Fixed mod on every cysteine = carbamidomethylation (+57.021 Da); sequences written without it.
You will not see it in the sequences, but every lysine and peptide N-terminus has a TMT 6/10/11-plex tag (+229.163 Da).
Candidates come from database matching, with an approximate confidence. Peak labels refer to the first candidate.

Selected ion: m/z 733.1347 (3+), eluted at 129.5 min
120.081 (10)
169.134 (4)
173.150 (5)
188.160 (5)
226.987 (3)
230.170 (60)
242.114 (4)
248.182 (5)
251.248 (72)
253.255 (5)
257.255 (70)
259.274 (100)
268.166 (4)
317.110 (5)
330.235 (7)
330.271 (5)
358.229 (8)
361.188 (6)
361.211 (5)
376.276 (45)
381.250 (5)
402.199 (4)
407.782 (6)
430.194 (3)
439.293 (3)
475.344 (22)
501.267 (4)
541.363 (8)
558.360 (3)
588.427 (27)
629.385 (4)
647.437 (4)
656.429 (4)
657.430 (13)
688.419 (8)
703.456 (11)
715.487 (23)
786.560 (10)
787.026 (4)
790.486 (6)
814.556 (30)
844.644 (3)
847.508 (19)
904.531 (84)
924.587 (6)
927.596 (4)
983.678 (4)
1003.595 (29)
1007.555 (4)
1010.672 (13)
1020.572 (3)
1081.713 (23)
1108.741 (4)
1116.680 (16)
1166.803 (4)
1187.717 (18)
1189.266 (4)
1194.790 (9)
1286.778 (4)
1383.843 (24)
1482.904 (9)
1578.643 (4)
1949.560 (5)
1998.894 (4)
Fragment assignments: y1 +K 376.276; y2 +V 475.344; y3 +L 588.427; y4 +D 703.456; y5 +S 790.486; y6 +G 847.508; y7 +G 904.531; y8 +V 1003.595; y9 +L 1116.680; y10 +A 1187.717; y11 +V 1286.778; y12 +P 1383.843; y13 +V 1482.904; b1 +Q 358.229; b2 +K 715.487; b3 +V 814.556; b3^2+ 407.782; b5 +PV 1010.672; b6 +A 1081.713; b6^2+ 541.363; b7 +L 1194.790; b8^2+ +V 647.437; a1 330.235; a3 786.560; a7 1166.803; PVA internal 268.166; GGSD internal 317.110; PVAL internal 381.250; intact tag 230.170
Shortlist:
1. QKVPVALVGGSDLVK | confident, 99%
Mass error: +0.4 ppm
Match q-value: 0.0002
Source protein: Phosphomannomutase (MGAL_10B014054, A0A8B6DHY4)
Protein positions: 40-54
Measured neutral mass: 2196.382 Da
Residues the ladder does not order: none

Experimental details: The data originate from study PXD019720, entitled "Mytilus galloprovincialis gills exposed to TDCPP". This one is from Mytilus galloprovincialis. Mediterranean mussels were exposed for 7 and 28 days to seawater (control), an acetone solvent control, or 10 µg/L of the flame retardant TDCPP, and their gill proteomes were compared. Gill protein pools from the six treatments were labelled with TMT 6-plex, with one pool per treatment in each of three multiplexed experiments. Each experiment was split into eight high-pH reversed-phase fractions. Enzyme: trypsin. MS used: LTQ Orbitrap Elite.